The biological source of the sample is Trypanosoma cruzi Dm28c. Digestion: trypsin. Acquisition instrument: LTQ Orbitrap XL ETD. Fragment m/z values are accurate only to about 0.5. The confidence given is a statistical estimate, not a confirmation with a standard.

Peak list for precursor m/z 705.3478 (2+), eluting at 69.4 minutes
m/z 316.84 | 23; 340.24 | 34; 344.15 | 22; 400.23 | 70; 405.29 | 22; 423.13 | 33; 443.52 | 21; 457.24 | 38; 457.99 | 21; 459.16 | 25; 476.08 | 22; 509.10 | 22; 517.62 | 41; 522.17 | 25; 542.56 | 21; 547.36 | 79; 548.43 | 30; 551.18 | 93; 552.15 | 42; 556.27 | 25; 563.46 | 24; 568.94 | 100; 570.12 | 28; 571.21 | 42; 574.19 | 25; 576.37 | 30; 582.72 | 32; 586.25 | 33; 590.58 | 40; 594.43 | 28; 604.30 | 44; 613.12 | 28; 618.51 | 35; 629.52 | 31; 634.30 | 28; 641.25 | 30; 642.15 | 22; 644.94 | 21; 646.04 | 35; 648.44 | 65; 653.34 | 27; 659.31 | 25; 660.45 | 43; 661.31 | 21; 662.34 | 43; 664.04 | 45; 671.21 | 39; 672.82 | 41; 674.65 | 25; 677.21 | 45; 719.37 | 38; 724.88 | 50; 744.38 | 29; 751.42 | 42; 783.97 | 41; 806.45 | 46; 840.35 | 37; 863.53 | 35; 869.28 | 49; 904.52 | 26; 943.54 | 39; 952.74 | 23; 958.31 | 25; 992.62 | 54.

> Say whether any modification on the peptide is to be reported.
The answer is yes: cyclisation to pyroglutamate on the N-terminus.

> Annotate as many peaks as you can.
400.23  y3+
547.36  y4+
648.44  y5+
719.37  y6+
806.45  y7+
457.24  b4+
604.30  b5+
586.25  b5-H2O+
744.38  b7-H2O+
576.37  a5+
548.43  y4+ M+1

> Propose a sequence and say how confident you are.
(pyro)-QTLMFSATFPQR
How sure: 99%

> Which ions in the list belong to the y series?
y3, y4, y5, y6 and y7.

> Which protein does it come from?
RNA helicase (DED1, V5BCZ2), residues 144 to 155.